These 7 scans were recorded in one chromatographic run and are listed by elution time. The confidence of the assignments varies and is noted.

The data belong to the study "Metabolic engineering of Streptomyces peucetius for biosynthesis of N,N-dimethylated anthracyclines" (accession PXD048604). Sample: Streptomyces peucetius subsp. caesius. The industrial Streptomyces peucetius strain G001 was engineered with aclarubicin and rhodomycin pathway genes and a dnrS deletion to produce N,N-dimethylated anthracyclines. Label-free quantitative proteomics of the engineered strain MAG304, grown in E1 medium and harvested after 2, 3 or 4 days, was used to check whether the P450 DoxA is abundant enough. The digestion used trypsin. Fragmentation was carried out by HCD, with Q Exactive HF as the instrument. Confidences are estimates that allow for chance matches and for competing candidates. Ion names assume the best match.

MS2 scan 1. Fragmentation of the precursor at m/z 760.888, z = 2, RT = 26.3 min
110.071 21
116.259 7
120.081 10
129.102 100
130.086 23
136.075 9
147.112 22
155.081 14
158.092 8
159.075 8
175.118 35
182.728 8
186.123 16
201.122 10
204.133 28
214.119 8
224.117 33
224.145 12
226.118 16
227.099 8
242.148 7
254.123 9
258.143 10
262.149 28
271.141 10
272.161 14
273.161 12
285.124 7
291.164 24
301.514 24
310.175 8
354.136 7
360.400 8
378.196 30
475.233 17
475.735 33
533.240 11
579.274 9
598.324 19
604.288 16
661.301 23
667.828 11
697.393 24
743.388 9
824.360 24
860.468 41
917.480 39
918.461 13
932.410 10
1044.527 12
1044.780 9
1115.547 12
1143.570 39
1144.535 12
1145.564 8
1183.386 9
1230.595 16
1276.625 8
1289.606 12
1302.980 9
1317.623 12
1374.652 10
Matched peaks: y1 = 147.112, y2 = 204.133, y3 = 291.164, y4 = 378.196, y6 = 604.288, y7 = 661.301, b5 = 598.324, b6 = 697.393, b8 = 917.480, b10 = 1143.570, b11 = 1230.595, b12 = 1317.623, b13 = 1374.652, y1-H2O = 129.102, y1-NH3 = 130.086, y2-H2O = 186.123, b2-NH3 = 254.123, imm Y = 136.075
Top hit: (+57.02)-GRVVEVYGPESSGK (0.45) or GRVVE(+57.02)VYGPESSGK (0.15)
Too few site-determining ions to place the modification firmly.

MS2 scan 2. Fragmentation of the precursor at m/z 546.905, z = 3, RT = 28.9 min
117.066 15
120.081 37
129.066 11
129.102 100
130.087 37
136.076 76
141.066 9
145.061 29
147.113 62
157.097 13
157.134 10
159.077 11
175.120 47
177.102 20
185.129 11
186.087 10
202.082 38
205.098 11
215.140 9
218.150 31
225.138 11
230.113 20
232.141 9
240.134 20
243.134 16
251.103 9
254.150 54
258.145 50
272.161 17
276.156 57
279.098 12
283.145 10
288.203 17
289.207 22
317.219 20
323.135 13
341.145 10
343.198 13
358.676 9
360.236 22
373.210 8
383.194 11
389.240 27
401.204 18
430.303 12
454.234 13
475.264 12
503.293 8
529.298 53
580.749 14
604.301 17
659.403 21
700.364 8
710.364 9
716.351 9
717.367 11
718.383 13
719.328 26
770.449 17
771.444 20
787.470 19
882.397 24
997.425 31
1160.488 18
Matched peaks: y1 = 175.120, y3 = 360.236, y4 = 475.264, y5 = 604.301, y6 = 719.328, y7 = 882.397, y8 = 997.425, y9 = 1160.488, y9++ = 580.749, b2 = 145.061, b3 = 202.082, a2 = 117.066, int. GGA = 186.087, imm F = 120.081, imm Y = 136.076
Top hit: SGGAGFYDYDEDGKR at M+2 (0.99)

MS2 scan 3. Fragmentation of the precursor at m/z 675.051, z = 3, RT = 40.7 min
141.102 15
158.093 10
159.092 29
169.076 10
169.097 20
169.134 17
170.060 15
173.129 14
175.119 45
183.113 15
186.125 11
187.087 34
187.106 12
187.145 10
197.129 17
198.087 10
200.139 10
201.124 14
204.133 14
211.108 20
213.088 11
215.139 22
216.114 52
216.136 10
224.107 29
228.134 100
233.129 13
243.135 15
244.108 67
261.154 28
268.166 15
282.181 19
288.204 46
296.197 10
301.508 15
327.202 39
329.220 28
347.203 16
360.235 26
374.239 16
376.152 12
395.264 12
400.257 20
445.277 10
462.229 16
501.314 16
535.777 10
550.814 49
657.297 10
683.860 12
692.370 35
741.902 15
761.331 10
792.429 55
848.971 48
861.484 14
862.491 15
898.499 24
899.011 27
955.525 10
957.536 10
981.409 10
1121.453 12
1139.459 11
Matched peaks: y1 = 175.119, y2 = 360.235, y8++ = 550.814, y11++ = 692.370, y12++ = 741.902, y13++ = 792.429, y14++ = 848.971, y15++ = 898.499, y16++ = 955.525, b2 = 228.134, b3 = 327.202, y1-NH3 = 158.093, y11-NH3++ = 683.860, b2-NH3 = 211.108, a2 = 200.139, int. VPA = 268.166
Top hit: INVLTVPADQRDVLEK(+57.02)R (0.75)

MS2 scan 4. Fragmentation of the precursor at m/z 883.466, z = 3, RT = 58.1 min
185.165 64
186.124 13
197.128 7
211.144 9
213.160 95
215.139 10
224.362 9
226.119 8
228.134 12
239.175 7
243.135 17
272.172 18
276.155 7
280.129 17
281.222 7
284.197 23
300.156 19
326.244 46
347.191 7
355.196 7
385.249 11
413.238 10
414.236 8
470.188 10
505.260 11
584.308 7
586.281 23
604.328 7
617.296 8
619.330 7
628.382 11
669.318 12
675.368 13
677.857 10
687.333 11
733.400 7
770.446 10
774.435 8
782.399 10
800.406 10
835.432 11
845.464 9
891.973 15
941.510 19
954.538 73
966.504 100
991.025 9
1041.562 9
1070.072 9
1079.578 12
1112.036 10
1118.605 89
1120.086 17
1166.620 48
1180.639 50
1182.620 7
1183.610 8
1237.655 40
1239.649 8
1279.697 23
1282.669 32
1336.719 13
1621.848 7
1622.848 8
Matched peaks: y2 = 276.155, y3 = 347.191, y5 = 505.260, y6 = 604.328, y7 = 675.368, y8 = 774.435, y9 = 845.464, y12 = 1166.620, y13 = 1237.655, y13++ = 619.330, y14 = 1336.719, y17 = 1621.848, y23++ = 1112.036, b2 = 213.160, b3 = 326.244, y9-H2O++ = 414.236, a2 = 185.165, int. LVA = 284.197, int. VAPS = 355.196, y17 M+1 = 1622.848
Top hit: IVLVGEDGGWGDLVAPSHAVAVSAAEK at M+1 (0.98)

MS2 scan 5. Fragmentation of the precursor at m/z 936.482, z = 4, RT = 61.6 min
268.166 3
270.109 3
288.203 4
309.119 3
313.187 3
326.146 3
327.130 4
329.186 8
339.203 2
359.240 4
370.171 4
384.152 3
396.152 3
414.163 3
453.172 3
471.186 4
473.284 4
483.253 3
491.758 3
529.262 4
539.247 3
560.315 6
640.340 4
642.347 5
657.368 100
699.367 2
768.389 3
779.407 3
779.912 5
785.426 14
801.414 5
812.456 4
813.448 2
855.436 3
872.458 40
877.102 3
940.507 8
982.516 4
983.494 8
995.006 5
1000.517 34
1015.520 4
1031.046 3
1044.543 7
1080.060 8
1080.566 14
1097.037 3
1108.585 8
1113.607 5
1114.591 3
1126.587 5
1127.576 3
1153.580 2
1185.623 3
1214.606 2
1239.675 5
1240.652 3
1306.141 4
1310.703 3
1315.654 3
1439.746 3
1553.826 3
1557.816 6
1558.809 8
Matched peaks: y2 = 288.203, y3 = 359.240, y4 = 473.284, y5 = 560.315, y6 = 657.368, y6++ = 329.186, y7 = 785.426, y8 = 872.458, y9 = 1000.517, y10 = 1113.607, y23+++ = 768.389, b5 = 529.262, b6 = 642.347, b7 = 699.367, b8 = 812.456, b9 = 940.507, b10 = 1126.587, b11 = 1239.675, b12 = 1310.703, b13 = 1439.746, b19++ = 995.006, b20++ = 1044.543, b21++ = 1080.060, b22++ = 1108.585, b24++ = 1214.606, b26+++ = 877.102, y6-NH3 = 640.340, y8-NH3 = 855.436, y9-H2O = 982.516, y9-NH3 = 983.494, y9-H2O++ = 491.758, b26-H2O++ = 1306.141, int. GPD = 270.109, int. PDN = 327.130, int. PSNA = 370.171, int. GPDN = 384.152, int. PDNS = 414.163, int. PSNAI = 483.253, b21++ M+1 = 1080.566
Top hit: AKAEELGLQWIAEIGAHGNVAGPDNSLQSQPSNAIR at M+1 (0.90) or AKAEELGLQWIAEIGAHGNVAGPDN(+0.98)SLQSQPSNAIR (0.05)
A deamidated peptide is hard to tell from a heavier isotope of the unmodified one.

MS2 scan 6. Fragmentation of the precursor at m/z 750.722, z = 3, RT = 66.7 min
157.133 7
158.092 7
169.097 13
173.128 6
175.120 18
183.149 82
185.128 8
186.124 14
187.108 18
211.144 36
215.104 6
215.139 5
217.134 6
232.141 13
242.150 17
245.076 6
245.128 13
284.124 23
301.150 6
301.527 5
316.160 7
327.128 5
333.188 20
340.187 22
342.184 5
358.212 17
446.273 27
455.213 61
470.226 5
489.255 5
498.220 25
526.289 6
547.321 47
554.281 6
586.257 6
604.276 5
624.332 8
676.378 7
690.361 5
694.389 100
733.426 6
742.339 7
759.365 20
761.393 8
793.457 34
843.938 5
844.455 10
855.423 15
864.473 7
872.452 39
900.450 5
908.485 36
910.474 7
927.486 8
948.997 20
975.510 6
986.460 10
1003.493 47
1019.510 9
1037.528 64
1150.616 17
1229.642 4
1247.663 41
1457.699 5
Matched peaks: y1 = 175.120, y2 = 232.141, y3 = 333.188, y4 = 446.273, y5 = 547.321, y6 = 694.389, y7 = 793.457, y8 = 908.485, y9 = 1037.528, y10 = 1150.616, y11 = 1247.663, y11++ = 624.332, b2 = 215.104, b6 = 759.365, b7 = 872.452, b8 = 1003.493, b12 = 1457.699, y1-NH3 = 158.092, y3-NH3 = 316.160, y6-H2O = 676.378, y9-H2O = 1019.510, y11-H2O = 1229.642, b4-NH3 = 498.220, b6-NH3 = 742.339, b7-NH3 = 855.423, b8-NH3 = 986.460, a2 = 187.108, a7 = 844.455, int. PI-CO = 183.149, int. PI = 211.144, int. TI = 215.139, int. PF-CO = 217.134, int. ED = 245.076, int. PF = 245.128, int. DK(+57.02) = 301.150, int. PIE = 340.187, int. LMP = 342.184, int. PFL = 358.212, int. PIED = 455.213, int. PFLM = 489.255, int. PIEDV = 554.281
Top hit: DVDK(+57.02)PFLMPIEDVFTITGR (0.50) or (+57.02)-DVDKPFLMPIEDVFTITGR (0.15) or DVD(+57.02)KPFLMPIEDVFTITGR (0.10)
Too few site-determining ions to place the modification firmly.

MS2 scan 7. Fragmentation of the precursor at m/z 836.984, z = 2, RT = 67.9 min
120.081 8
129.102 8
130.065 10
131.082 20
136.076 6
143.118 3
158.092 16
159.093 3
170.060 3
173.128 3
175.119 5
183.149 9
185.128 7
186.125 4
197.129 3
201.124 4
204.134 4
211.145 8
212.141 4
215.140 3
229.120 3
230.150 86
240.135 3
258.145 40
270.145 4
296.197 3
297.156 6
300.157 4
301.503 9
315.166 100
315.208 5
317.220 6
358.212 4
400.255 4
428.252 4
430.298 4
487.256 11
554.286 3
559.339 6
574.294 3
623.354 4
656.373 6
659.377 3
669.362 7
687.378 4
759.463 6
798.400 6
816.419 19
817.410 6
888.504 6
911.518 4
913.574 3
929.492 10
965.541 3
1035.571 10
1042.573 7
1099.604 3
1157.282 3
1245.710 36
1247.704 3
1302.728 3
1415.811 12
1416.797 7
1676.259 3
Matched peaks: y2 = 204.134, y3 = 317.220, y4 = 430.298, y5 = 559.339, y7 = 759.463, y8 = 888.504, y9 = 1035.571, y11 = 1245.710, y11++ = 623.354, y13 = 1415.811, b2 = 258.145, b3 = 315.166, b4 = 428.252, y1-H2O = 129.102, y2-H2O = 186.125, b2-H2O = 240.135, b3-H2O = 297.156, a1 = 131.082, a2 = 230.150, a4 = 400.255, int. SL-CO = 173.128, int. LP-CO = 183.149, int. SL = 201.124, int. LP = 211.145, int. PLF = 358.212, int. PLFE = 487.256, imm F = 120.081
Top hit: (+57.02)-TVGLPLFESLEILGK (0.65)